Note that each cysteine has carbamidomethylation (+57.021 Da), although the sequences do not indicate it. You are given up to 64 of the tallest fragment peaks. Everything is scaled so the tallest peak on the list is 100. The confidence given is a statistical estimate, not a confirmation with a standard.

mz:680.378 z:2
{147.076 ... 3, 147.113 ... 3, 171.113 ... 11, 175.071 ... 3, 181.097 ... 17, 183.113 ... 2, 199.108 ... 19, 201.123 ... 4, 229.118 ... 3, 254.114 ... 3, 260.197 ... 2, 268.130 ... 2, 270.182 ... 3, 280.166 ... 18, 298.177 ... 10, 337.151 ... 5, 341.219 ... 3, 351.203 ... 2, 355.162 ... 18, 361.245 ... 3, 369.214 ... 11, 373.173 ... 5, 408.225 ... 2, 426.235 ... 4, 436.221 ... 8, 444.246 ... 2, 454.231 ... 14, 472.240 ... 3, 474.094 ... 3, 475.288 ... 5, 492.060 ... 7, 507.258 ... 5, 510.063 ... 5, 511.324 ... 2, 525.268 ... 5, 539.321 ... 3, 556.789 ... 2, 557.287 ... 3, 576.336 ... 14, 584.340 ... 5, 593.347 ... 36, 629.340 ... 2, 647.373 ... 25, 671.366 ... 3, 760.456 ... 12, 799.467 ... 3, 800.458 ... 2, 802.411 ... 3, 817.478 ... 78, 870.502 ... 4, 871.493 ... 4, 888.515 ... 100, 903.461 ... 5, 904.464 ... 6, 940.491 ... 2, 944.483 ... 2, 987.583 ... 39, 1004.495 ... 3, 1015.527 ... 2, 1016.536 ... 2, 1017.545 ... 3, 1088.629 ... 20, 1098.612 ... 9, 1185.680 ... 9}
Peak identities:
147.113,y1 +K
260.197,y2 +L
361.245,y3 +T
475.288,y4 +N
576.336,y5 +T
647.373,y6 +A
760.456,y7 +L
817.478,y8 +G
888.515,y9 +A
987.583,y10 +V
1088.629,y11 +T
1185.680,y12 +P
593.347,y12++
175.071,b2 +SS
373.173,b4 +PT
472.240,b5 +V
799.467,y8-H2O
800.458,y8-NH3
870.502,y9-H2O
871.493,y9-NH3
584.340,y12-H2O++
254.114,b3-H2O
355.162,b4-H2O
454.231,b5-H2O
525.268,b6-H2O
147.076,a2
444.246,a5
671.366,precursor-H2O++
171.113,int(VA)
181.097,int(PT-H2O)
183.113,int(TV-H2O)
199.108,int(PT)
201.123,int(TV)
280.166,int(PTV-H2O)
298.177,int(PTV)
341.219,int(VAGL)
369.214,int(PTVA)
426.235,int(PTVAG)
539.321,int(PTVAGL)
First choice: SSPTVAGLATNTLK
Posterior probability: 0.99
Chemical formula: C58H102N16O21; Theoretical neutral mass: 1358.7405 Da; Share of listed intensity explained: 85%; Bonds covered: 12 of 13; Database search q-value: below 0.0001; Protein's organism: Mycobacterium tuberculosis

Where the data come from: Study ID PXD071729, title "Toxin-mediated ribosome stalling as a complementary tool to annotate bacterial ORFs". Organism of origin: Mycobacterium tuberculosis H37Rv. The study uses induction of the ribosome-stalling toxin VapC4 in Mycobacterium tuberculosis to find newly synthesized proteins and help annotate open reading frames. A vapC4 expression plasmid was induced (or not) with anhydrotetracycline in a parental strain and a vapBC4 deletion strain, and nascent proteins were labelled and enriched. Proteins were cut into peptides with trypsin. Data acquired on Orbitrap Eclipse.